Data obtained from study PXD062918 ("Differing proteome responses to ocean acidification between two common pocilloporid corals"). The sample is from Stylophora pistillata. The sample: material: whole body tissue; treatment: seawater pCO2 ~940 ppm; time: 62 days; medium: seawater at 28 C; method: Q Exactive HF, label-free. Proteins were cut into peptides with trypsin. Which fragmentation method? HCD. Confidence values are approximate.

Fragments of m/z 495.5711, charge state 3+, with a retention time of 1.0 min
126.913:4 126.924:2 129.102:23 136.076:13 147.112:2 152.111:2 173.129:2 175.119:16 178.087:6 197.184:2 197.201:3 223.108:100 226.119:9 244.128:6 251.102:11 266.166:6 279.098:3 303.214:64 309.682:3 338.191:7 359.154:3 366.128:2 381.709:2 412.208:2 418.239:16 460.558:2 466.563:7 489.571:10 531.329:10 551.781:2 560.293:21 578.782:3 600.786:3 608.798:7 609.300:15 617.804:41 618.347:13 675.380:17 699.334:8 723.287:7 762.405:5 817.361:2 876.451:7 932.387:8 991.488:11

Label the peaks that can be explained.
136.076 is imm Y; 152.111 is y2(2+); 175.119 is y1; 223.108 is a2; 244.128 is int(DK); 251.102 is b2; 266.166 is y4(2+); 279.098 is int(YD); 303.214 is y2; 309.682 is y5(2+); 338.191 is y6(2+); 359.154 is int(DKD); 366.128 is b3; 381.709 is y7(2+); 412.208 is y11(3+); 418.239 is y3; 466.563 is y12(3+); 489.571 is prec-H2O(3+); 531.329 is y4; 551.781 is y10-NH3(2+); 560.293 is y10(2+); 608.798 is y11-H2O(2+); 609.300 is y11-NH3(2+); 617.804 is y11(2+); 618.347 is y5; 675.380 is y6; 699.334 is y12(2+); 723.287 is b6; 762.405 is y7; 876.451 is y8; 991.488 is y9

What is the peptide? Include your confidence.
SYDKDNSGSIDKR
Estimated probability: 0.99